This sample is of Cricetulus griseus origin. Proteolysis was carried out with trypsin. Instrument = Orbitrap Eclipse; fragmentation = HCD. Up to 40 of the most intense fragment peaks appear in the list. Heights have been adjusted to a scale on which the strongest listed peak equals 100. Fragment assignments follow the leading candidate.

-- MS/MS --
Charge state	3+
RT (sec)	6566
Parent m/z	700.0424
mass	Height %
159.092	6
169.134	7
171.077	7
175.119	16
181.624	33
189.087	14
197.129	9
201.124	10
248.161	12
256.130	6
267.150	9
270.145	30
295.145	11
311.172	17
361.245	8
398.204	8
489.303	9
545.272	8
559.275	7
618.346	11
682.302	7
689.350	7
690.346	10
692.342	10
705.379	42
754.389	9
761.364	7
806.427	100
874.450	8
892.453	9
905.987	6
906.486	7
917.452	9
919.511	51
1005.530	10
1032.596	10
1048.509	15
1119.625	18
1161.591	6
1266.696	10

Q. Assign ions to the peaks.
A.
* 248.161 = y2 +TK
* 361.245 = y3 +L
* 489.303 = y4 +Q
* 618.346 = y5 +E
* 705.379 = y6 +S
* 806.427 = y7 +T
* 919.511 = y8 +I
* 1032.596 = y9 +L
* 1119.625 = y10 +S
* 1266.696 = y11 +F
* 905.987 = y16++
* 189.087 = b2 +TS
* 171.077 = b2-H2O
* 270.145 = b3-H2O
* 1048.509 = b10-H2O
* 1161.591 = b11-H2O
* 169.134 = VP-CO internal
* 197.129 = VP internal
* 201.124 = SL internal
* 267.150 = FF-CO internal
* 295.145 = FF internal
* 311.172 = PVN internal
* 398.204 = PVNS internal
* 545.272 = PVNSF internal
* 692.342 = PVNSFF internal
* 906.486 = y16++ iso1

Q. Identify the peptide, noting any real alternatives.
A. TSVPVNSFFSLITSEQLTK (confidence 0.99)